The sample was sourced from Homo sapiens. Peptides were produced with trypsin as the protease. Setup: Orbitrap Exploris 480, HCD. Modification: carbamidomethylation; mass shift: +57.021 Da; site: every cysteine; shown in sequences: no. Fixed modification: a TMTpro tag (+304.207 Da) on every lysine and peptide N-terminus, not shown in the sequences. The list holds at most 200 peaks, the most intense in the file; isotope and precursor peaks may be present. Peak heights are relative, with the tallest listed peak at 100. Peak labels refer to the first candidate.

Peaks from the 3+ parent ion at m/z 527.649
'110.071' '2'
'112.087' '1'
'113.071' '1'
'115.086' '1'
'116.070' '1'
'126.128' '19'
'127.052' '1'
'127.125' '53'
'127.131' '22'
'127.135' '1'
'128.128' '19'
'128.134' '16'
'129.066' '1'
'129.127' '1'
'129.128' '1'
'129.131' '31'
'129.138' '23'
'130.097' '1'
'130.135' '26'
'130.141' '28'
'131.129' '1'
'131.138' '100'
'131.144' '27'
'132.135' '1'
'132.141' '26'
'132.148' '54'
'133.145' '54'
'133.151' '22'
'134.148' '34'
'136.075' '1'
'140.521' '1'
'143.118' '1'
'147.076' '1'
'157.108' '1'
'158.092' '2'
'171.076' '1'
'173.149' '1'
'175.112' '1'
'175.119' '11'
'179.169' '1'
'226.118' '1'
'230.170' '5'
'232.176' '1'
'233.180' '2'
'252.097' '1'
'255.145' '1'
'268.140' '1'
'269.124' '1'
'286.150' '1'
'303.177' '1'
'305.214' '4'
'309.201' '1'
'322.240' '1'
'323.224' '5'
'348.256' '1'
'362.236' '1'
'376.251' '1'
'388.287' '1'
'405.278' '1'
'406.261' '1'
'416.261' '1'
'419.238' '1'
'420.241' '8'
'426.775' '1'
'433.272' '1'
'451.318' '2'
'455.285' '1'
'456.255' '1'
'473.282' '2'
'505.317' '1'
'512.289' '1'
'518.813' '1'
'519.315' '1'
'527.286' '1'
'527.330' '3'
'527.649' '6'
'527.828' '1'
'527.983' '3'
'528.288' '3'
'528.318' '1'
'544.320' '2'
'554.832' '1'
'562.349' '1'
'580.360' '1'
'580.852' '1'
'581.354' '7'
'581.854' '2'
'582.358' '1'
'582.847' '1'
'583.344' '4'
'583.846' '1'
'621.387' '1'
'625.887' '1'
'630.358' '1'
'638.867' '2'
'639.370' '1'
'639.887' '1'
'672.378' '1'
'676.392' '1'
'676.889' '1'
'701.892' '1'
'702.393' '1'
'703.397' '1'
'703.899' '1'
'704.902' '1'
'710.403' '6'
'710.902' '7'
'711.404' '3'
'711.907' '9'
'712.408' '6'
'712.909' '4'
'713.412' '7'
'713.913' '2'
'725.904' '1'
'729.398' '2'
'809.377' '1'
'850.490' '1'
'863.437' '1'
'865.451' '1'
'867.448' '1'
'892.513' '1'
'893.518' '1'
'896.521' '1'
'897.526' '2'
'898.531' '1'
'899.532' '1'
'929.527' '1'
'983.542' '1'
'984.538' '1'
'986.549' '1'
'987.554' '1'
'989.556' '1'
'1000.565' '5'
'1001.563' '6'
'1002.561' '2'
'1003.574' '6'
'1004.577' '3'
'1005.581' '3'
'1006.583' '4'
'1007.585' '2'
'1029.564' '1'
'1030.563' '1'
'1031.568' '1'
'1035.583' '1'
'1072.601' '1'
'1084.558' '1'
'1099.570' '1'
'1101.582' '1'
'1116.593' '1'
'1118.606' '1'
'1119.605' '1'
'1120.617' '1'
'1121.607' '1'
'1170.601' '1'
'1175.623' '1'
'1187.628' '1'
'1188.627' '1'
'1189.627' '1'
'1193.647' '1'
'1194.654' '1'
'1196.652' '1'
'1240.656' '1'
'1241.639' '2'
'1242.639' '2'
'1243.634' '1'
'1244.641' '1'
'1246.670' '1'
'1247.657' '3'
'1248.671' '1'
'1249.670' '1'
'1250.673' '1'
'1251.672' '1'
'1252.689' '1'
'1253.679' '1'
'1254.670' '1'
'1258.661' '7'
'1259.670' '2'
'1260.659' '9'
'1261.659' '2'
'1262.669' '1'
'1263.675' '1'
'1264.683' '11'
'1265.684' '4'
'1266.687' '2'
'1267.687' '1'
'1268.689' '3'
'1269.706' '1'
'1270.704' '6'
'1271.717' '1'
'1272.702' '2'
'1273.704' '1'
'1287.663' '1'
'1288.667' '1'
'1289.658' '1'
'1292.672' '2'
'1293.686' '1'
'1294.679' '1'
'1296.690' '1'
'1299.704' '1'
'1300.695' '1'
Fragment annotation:
* 175.119 = y1 +R
* 303.177 = y2 +Q
* 416.261 = y3 +L
* 473.282 = y4 +G
* 544.320 = y5 +A
* 672.378 = y6 +Q
* 729.398 = y7 +G
* 581.354 = y8^2 +K
* 420.241 = b1 +D
* 426.775 = b2^2 +K
* 455.285 = b3^2 +G
* 519.315 = b4^2 +Q
* 554.832 = b5^2 +A
* 583.344 = b6^2 +G
* 639.887 = b7^2 +L
* 157.108 = y1-H2O
* 158.092 = y1-NH3
* 286.150 = y2-NH3
* 456.255 = y4-NH3
* 527.649 = prec^3
* 112.087 = immonium R-NH3
* 305.214 = tag ion
* 126.128 = reporter
* 127.125 = reporter
* 127.131 = reporter
* 127.135 = reporter
* 128.128 = reporter
* 128.134 = reporter
* 129.127 = reporter
* 129.128 = reporter
* 129.131 = reporter
* 129.138 = reporter
* 130.135 = reporter
* 130.141 = reporter
* 131.138 = reporter
* 131.144 = reporter
* 132.135 = reporter
* 132.141 = reporter
* 132.148 = reporter
* 133.145 = reporter
* 133.151 = reporter
* 134.148 = reporter
* 527.983 = prec^3+i
* 528.318 = prec^3+2i
* 581.854 = y8^2+i
* 582.358 = y8^2+2i
* 583.846 = b6^2+i
Best hit: DKGQAGLQR
Probability correct: 99%
Formula: C55[13C]14H119N17[15N]4O20
Intensity explained: 72%
Bond coverage: 8 of 8
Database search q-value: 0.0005
Precursor neutral mass: 1579.925 Da